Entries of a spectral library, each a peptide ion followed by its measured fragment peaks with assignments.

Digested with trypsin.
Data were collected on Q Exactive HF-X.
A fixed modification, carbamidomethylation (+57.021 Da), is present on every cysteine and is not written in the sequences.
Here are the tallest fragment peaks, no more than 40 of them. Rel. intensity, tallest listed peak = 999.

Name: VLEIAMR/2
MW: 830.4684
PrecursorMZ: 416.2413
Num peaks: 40
120.080 445
129.101 231
130.086 97
147.112 201
157.132 317
162.090 128
175.118 294 y1
185.127 95
185.164 787 a2
187.106 228
201.122 102
207.111 999
213.158 245 b2
215.137 106
221.127 167
230.148 70
235.106 86
243.131 90
248.159 324
249.122 234
289.130 86 y2-NH3
308.171 81
319.912 145
344.974 172
345.974 495
346.972 223
347.227 115
360.165 67 y3-NH3
377.194 182 y3
421.253 90
488.313 82
490.277 399 y4
595.341 170
596.344 185
601.308 96 y5-H2O
617.361 105
619.319 999 y5
645.397 165
714.373 72
732.403 299 y6
Conf.: high

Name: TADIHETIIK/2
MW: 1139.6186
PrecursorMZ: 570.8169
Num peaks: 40
101.071 142
110.071 431 H immonium
129.102 577 y1-H2O
130.086 614 y1-NH3
136.075 102
145.096 999 a2
147.112 917 y1
173.091 633 b2
175.118 180
201.122 251
210.373 160
251.149 113 internal IH
255.144 99
260.196 344 y2
267.108 121 internal HE
288.118 933 b3
370.717 424 y6++
385.217 322
427.260 148 y7++
463.230 156
474.325 216 y4
481.238 198 internal IHET
484.771 162 y8++
491.119 98
520.288 126 y9++
538.264 141 b5
543.304 171
578.250 100
594.325 234
596.261 112
603.367 287 y5
667.305 203 b6
691.335 156
740.430 551 y6
750.337 249 b7-H2O
768.349 313 b7
853.496 97
863.421 253 b8-H2O
881.430 184 b8
968.534 224 y8
Conf.: high

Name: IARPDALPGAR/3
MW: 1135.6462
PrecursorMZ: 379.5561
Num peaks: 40
102.054 200
104.053 368
120.080 667
127.086 165
129.102 874
130.086 345
147.112 481
158.092 335 y1-NH3
175.118 999 y1
177.101 185
183.112 287
187.107 171
200.138 158
200.618 199 y4++
210.907 172
213.123 347
224.040 156
246.180 174
260.195 158
266.958 465
272.166 189
281.975 273
284.611 180
298.610 318
303.177 214 y3
361.206 162
370.170 156
400.228 808 y4
421.221 156
498.225 281
515.326 353
517.308 787
543.323 190
545.319 242
553.309 530 b5
568.291 195
624.339 544 b6
625.310 527
659.367 165
661.350 185
Conf.: high

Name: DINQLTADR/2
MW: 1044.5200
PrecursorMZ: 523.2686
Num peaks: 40
120.081 153
129.102 229
130.086 130
136.076 143
143.118 999
147.112 231
157.133 165
167.055 137
169.052 108
171.112 752
175.119 340 y1
185.128 104
201.123 717 a2
228.133 148
229.117 150 b2
243.108 115
244.092 158
258.145 135
276.155 134
299.060 135
301.058 430
303.056 157
348.972 102
352.598 123
373.134 200
389.238 252
407.636 142
437.654 132
462.229 311 y4
486.220 191
518.280 150
575.314 252 y5
615.264 102
647.323 228
703.369 117 y6
761.367 664
800.383 103 y7-NH3
817.417 287 y7
874.452 694
945.485 481
Conf.: high

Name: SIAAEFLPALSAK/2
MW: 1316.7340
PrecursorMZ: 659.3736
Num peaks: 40
101.071 120
115.087 103
120.080 225 F immonium
129.102 148 y1-H2O
133.085 245
136.075 197
143.081 131
147.112 146 y1
169.133 183
173.128 999 a2
175.118 172
185.164 717
187.143 249
197.128 160
201.123 613 b2
213.159 669
215.138 103
233.127 169
242.149 101
270.181 102
272.157 236 b3
296.196 504
305.181 102 y3
314.207 440
316.151 125
340.943 617
371.873 116
445.259 115
445.760 161
459.292 125
586.353 415 y6
630.326 133
693.394 232
846.497 136 y8
889.514 584
975.544 106 y9
1057.523 142
1103.628 109
1104.636 127
1117.615 112 y11
Conf.: high